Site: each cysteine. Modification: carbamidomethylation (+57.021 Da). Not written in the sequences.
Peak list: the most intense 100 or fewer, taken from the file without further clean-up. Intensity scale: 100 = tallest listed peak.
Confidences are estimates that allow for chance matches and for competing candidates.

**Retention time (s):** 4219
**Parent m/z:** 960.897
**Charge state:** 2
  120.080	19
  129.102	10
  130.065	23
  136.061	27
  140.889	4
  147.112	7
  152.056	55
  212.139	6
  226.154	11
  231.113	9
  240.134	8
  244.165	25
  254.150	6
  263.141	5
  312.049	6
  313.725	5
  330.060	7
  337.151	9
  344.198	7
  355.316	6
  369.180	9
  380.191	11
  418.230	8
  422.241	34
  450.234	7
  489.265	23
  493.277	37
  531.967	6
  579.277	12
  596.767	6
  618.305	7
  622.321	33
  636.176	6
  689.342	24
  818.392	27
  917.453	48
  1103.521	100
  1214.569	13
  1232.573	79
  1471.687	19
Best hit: AS(ph)LGS(ph)LEGEVEAEASSPK (confidence 99%)
Mods: phosphorylation on S2 and phosphorylation on S5; Formula: C73H123N19O37P2; Calculated mass: 1919.7803 Da; Intensity explained: 54%; Source protein: AHNAK nucleoprotein (Ahnak, E9Q616); Residues: 5521-5538; Protein's organism: Mus musculus; Observed mass: 1919.779 Da
What each peak is: 147.112 [y1], 244.165 [y2], 418.230 [y4], 489.265 [y5], 618.305 [y6], 689.342 [y7], 818.392 [y8], 917.453 [y9], 1103.521 [y11], 1232.573 [y12], 129.102 [y1-H2O], 226.154 [y2-H2O], 450.234 [y9-H2O++], 1214.569 [y12-H2O], 1471.687 [y15-H3PO4], 254.150 [b3-H3PO4]

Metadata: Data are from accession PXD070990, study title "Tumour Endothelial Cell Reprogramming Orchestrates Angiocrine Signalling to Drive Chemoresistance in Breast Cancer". The biological source of the sample is Mus musculus. Experimental condition: strain: MMTV-PyMT tumour-derived cancer cells; material: cultured tumour epithelial cells; time: 2 days; extract: phosphopeptides (TiO2 enrichment). The peptides result from digestion with trypsin. The mass spectrometer used for acquisition was Q Exactive.